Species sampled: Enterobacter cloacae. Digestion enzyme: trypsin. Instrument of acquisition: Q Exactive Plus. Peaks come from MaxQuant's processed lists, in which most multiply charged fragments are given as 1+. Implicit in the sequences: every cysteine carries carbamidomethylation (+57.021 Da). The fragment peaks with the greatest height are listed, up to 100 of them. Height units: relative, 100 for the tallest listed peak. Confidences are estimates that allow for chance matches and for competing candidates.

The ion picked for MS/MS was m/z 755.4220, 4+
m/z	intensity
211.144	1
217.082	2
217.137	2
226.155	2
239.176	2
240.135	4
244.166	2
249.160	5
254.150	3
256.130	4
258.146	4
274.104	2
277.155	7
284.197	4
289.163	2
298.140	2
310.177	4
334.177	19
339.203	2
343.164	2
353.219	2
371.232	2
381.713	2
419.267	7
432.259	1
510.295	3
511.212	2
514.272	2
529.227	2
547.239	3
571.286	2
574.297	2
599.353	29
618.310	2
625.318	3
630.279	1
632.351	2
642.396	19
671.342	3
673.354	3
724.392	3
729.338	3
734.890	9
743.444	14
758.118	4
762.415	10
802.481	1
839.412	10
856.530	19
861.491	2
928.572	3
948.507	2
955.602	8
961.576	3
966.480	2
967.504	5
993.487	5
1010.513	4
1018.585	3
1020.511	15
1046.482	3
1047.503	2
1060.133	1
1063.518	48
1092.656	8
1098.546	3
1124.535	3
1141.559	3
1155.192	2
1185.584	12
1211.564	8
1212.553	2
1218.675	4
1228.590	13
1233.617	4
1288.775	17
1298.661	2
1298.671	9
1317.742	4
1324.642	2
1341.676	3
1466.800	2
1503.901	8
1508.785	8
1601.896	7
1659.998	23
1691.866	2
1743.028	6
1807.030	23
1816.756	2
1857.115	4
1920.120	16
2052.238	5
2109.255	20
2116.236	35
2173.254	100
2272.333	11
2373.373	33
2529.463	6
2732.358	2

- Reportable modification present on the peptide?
  Yes. What should be reported: oxidation on M14.

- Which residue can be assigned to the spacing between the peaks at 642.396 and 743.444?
  They sit 101.048 apart, and that matches threonine (T) (residue mass 101.048).

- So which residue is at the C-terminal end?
  Arginine (R).

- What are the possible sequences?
  - VSSSEGVTVGPVLM(ox)GVSKPVHVLTPIASVR, probability 0.99

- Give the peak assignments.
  [(2173.254, "y21"), (2116.236, "y20"), (2373.373, "y23"), (1659.998, "y16"), (1807.030, "y17"), (2109.255, "y21-64"), (642.396, "y6"), (856.530, "y8"), (1288.775, "y12"), (1920.120, "y18"), (743.444, "y7"), (2272.333, "y22"), (1092.656, "y10"), (955.602, "y9"), (1503.901, "y14"), (1743.028, "y17-64"), (2529.463, "y25"), (2052.238, "y20-64"), (256.130, "b3-18"), (758.118, "y22^3"), (258.146, "int(GVT)"), (240.135, "int(GVT-18)"), (729.338, "b8-18"), (254.150, "int(VGP)"), (547.239, "b6"), (1341.676, "b14-18"), (371.232, "int(IASV)"), (353.219, "int(VGPV)"), (514.272, "int(PVLM(ox)G)"), (274.104, "int(SEG)"), (343.164, "b4-18"), (529.227, "b6-18"), (217.082, "int(SE)"), (226.155, "int(KP)"), (211.144, "int(PI)"), (432.259, "y4")]